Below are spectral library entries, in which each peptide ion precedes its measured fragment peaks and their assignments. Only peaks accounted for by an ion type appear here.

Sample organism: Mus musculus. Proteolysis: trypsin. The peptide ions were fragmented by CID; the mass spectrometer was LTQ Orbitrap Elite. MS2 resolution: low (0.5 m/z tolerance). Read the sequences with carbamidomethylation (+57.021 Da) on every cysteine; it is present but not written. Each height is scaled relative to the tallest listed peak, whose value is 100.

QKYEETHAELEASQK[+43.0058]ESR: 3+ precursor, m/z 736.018
239.21 | 20 (b2-H2O); 262.20 | 57 (y2); 391.31 | 31 (y3); 532.36 | 14 (b4-NH3); 562.45 | 51 (y4);
661.42 | 16 (b5-NH3); 690.44 | 39 (y5); 706.61 | 72 (b12-H2O 2+); 715.54 | 40 (b12 2+); 765.09 | 24 (y13 2+);
777.40 | 100 (y6); 778.48 | 32 (y6 iso1); 848.46 | 76 (y7); 975.66 | 48 (y16 2+); 977.67 | 42 (y8);
978.68 | 23 (y8 iso1); 1016.72 | 21 (b17 2+); 1090.70 | 15 (y9)
Match probability: 0.90